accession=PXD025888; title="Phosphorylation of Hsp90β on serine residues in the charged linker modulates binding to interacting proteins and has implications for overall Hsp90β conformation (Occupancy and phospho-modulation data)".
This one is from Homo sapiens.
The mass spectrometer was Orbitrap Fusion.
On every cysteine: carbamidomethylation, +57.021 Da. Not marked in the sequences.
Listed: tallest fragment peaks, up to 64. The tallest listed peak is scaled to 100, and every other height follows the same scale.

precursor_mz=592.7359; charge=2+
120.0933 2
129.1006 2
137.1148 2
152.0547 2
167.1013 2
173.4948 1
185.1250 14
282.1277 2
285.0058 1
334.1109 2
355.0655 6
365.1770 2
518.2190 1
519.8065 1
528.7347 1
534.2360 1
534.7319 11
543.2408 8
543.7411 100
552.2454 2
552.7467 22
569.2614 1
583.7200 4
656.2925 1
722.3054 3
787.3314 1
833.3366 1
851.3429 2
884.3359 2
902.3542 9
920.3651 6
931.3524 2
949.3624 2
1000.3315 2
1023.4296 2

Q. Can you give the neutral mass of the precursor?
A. A neutral mass of 1183.457 Da follows from (m/z − 1.00728) × 2.

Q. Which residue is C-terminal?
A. R (arginine).

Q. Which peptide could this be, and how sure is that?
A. R[Label:13C(6)15N(4)]S[Phospho]EGFSMDR[Label:13C(6)15N(4)] (very high)

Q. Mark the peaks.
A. [(185.1250, "y1"), (334.1109, "b2"), (365.1770, "b3-H3PO4"), (518.2190, "y4"), (543.7411, "precursor-H3PO4^2"), (569.2614, "b5-H3PO4"), (583.7200, "precursor-H2O^2"), (656.2925, "b6-H3PO4"), (722.3054, "y6"), (787.3314, "b7-H3PO4"), (833.3366, "y7-H2O"), (851.3429, "y7"), (902.3542, "b8-H3PO4"), (920.3651, "y8-H3PO4"), (1000.3315, "b8")]

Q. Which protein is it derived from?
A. Hepatoma-derived growth factor-related protein 2 (HDGFL2, Q7Z4V5), residues 453 to 461.

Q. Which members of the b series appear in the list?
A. b2 and b8.

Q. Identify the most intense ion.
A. Identity of m/z 543.7411: precursor-H3PO4^2 - the whole peptide after loss of phosphoric acid.